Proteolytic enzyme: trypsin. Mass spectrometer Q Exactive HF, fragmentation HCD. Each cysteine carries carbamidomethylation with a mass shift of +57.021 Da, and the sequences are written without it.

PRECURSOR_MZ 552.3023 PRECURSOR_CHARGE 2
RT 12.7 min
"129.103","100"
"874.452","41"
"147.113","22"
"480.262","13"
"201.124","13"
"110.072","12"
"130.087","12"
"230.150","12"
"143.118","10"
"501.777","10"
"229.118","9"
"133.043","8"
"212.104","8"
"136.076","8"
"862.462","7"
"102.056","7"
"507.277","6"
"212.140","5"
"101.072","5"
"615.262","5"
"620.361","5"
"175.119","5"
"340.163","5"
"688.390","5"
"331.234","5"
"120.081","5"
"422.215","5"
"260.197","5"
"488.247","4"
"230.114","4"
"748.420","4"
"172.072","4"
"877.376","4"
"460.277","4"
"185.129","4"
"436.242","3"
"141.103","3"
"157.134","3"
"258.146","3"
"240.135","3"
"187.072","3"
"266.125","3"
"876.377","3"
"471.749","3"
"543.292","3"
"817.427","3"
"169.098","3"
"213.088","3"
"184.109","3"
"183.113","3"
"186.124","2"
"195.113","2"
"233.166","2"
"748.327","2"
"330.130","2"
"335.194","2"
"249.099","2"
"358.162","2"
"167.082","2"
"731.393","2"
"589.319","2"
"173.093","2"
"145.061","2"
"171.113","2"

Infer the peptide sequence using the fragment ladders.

From precursor m/z 552.3023 and charge 2+, the neutral mass comes to 1102.590 Da.

y ladder as read from the C-terminus, with water plus a proton (19.018) as the base:
y1 147.113: +128.095 = K
y2 260.197: +113.084 = L/I
y3 331.234: +71.037 = A
y4 460.277: +129.043 = E
y5 589.319: +129.042 = E
y6 688.390: +99.071 = V
y7 817.427: +129.037 = E
y8 874.452: +57.025 = G
From: last y ion; to: whole peptide (MH+); difference: 229.15 = a gap that may be K + T (this step gives no order)

Putting the steps together: {229.15}GEVEEALK. This is not a full sequence. L stands for leucine or isoleucine, which have the same mass.

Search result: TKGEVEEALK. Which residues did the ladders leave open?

- TK: calculated 229.143, observed 229.15
The whole peptide comes to 1102.587 Da, against 1102.590 measured.

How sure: 0.99
Fragment ions: imm E (102.056), y1-H2O (129.103), y1-NH3 (130.087), y1 (147.113), b2-H2O (212.140), b2 (230.150), b5^2 (258.146), y2 (260.197), int EEA (330.130), y3 (331.234), int EVE (358.162), y4 (460.277), y9^2 (501.777), parent-H2O^2 (543.292), y5 (589.319), y6 (688.390), y7 (817.427), y8 (874.452)